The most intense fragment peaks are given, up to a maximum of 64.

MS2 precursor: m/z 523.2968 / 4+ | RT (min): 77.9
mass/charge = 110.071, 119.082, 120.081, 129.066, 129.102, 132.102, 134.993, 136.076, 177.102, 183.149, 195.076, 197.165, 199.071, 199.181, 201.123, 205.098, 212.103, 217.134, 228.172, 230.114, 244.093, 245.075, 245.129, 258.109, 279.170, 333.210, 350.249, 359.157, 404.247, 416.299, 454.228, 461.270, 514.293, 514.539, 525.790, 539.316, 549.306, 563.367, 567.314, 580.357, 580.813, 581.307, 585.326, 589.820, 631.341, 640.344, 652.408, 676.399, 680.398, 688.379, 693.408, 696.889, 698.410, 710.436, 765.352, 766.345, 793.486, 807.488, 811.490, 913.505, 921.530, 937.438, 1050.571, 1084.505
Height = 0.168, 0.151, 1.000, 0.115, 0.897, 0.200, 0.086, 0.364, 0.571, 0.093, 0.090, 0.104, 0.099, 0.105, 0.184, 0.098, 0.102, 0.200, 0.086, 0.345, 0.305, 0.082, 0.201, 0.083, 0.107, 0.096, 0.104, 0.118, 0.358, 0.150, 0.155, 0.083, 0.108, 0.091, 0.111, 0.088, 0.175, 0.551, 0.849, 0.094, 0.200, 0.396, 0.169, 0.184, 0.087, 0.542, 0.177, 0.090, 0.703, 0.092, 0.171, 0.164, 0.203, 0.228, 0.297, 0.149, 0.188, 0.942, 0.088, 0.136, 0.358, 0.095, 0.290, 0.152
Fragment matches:
m/z 132.102: y_1
m/z 416.299: y_3
m/z 563.367: y_4
m/z 710.436: y_5
m/z 807.488: y_6
m/z 404.247: y_6++
m/z 921.530: y_7
m/z 461.270: y_7++
m/z 1050.571: y_8
m/z 525.790: y_8++
m/z 589.820: y_9++
m/z 640.344: y_10++
m/z 696.889: y_11++
m/z 245.075: b_2
m/z 585.326: b_5
m/z 698.410: b_6
m/z 811.490: b_7
m/z 693.408: y_5-NH3
m/z 580.813: y_9-H2O++
m/z 581.307: y_9-NH3++
m/z 631.341: y_10-H2O++
m/z 688.379: y_11-NH3++
m/z 454.228: b_4-H2O
m/z 567.314: b_5-H2O
m/z 680.398: b_6-H2O
m/z 793.486: b_7-H2O
m/z 212.103: internal-NP
m/z 217.134: internal-PF-CO
m/z 228.172: internal-VK
m/z 230.114: internal-TQ
m/z 244.093: internal-EN
m/z 245.129: internal-PF
m/z 258.109: internal-QE
m/z 359.157: internal-TQE
m/z 120.081: immonium F
Interpretation: EDVKILLTQENPFFRKL (firm)
Modifications: none
Molecular formula: C97H156N24O27
Monoisotopic mass: 2089.1572 Da
Error: +0.4 ppm
Source protein: RNA cytosine C(5)-methyltransferase NSUN2 (NSUN2, Q08J23)
Position in protein: 625-641
Precursor neutral mass: 2089.158 Da
Stretches of unproven order: E1-D2, V3-I5, R15-K16

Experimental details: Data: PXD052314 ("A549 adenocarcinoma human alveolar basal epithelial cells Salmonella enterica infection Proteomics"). The study covers Escherichia coli and Homo sapiens. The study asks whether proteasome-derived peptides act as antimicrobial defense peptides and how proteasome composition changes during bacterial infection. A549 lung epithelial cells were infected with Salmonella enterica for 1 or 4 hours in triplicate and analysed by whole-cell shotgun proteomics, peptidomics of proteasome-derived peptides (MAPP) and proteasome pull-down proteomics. Experimental condition: strain: A549; material: cells. Undigested sample; no protease applied. Precursors were fragmented using HCD; instrument: Orbitrap Exploris 480.